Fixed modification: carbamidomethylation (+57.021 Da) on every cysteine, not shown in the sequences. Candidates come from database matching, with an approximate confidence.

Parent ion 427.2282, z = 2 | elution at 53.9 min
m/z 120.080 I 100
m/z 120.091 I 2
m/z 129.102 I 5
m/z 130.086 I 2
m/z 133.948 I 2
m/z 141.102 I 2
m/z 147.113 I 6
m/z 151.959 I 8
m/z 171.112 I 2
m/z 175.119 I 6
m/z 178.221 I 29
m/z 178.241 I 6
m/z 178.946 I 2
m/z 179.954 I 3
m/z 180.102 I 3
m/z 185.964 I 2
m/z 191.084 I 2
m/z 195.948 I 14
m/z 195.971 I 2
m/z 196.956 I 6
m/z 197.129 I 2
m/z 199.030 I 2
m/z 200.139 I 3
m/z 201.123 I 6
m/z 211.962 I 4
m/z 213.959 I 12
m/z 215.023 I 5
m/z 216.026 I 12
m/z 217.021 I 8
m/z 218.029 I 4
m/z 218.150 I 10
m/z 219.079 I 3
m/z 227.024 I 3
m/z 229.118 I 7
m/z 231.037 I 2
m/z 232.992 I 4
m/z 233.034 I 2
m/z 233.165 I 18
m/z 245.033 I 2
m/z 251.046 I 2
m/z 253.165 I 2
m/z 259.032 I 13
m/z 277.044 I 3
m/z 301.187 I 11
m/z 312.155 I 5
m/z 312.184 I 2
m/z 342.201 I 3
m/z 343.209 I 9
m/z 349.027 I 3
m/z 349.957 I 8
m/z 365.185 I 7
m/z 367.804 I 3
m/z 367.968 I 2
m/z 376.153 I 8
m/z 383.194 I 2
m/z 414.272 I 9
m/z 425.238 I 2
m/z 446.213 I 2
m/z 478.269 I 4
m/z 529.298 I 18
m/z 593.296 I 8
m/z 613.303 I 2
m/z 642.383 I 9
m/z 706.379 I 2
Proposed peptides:
  FLDLM[Oxidation]AK, firm
Explained intensity: 51%
Stretches of unproven order: none
Fragment matches: 147.113: y1; 218.150: y2; 365.185: y3; 478.269: y4; 593.296: y5; 706.379: y6; 129.102: y1-H2O; 130.086: y1-NH3; 200.139: y2-H2O; 201.123: y2-NH3; 301.187: y3-CH4SO; 414.272: y4-CH4SO; 529.298: y5-CH4SO; 642.383: y6-CH4SO; 233.165: a2; 342.201: internal-LDL; 376.153: internal-DLM[Oxidation]; 120.080: immonium F

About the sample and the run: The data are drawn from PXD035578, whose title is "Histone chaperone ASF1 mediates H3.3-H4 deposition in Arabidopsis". This sample is of Arabidopsis thaliana origin. Proteolytic enzyme: trypsin. MS/MS fragmentation: HCD.